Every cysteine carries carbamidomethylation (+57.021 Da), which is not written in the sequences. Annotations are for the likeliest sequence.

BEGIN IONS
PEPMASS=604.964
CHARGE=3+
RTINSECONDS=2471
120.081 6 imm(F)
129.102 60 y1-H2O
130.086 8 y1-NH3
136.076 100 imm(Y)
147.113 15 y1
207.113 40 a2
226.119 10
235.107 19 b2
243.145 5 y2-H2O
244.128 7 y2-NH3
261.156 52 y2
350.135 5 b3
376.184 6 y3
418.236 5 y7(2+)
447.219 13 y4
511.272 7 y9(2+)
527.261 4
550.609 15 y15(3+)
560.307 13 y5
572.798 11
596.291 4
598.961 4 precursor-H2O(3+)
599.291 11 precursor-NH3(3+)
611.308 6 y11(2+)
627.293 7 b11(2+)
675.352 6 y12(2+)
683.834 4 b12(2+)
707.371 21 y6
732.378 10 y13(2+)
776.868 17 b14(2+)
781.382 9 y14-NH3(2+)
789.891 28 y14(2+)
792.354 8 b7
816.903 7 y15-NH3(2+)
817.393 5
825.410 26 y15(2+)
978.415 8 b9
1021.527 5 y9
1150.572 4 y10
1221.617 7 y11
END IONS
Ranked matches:
#1 YADNKAEGEKFLADNK - 99%
PTMs: none
Formula: C79H121N21O28
Calculated monoisotopic mass: 1811.8690 Da
Matched intensity: 94%
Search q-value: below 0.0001
Neutral mass: 1811.870 Da

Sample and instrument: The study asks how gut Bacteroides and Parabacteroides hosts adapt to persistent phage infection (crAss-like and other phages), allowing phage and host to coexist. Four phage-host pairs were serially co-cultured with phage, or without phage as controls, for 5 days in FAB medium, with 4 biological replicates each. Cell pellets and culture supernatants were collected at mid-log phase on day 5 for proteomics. Digestion enzyme: trypsin. Fragmentation was carried out by HCD, with Orbitrap Exploris 480 as the instrument.